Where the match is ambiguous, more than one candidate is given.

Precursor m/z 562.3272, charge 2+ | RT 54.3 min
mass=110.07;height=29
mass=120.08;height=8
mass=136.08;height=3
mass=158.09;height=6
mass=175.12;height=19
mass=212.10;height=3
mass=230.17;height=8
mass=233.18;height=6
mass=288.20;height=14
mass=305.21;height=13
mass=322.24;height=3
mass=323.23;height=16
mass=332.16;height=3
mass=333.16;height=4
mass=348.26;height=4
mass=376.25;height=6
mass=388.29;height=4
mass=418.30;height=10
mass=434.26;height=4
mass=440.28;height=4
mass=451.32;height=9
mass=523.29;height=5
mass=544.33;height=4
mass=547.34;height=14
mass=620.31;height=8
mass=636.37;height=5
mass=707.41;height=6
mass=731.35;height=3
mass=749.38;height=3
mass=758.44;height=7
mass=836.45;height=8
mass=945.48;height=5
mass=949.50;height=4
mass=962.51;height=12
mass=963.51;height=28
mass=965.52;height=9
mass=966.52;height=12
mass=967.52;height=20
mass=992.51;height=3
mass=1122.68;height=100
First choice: [TMTpro]-SMIAELR
Reliability: 0.90
Also possible: none
PTMs: a TMTpro tag on the N-terminus; Chemical formula: C42[13C]7H87N11[15N]2O14S; Theoretical neutral mass: 1122.6392 Da; Cleavages seen: 5 of 6; Source protein: Hamartin (Tsc1, Q9Z136); Protein positions: 805-811; Protein's organism: Rattus norvegicus; Observed mass: 1122.640 Da
Peaks accounted for: y1 = 175.12; y2 = 288.20; b2 = 523.29; b3 = 636.37; b4 = 707.41; b5 = 836.45; y1-17 = 158.09; cleaved tag = 305.21

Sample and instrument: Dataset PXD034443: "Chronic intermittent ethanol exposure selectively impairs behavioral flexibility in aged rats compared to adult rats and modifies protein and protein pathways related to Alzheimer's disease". Organism of origin: Rattus norvegicus. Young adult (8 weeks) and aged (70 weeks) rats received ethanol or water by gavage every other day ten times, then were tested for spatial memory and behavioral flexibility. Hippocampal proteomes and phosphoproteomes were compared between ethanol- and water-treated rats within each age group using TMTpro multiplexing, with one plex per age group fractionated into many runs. Sample details: material: hippocampus; time: aged (70 weeks old at start); tmt mix: ethanol gavage and water gavage rats; fraction: 3. The digest was prepared with trypsin. What were the spectra measured on? Q Exactive HF.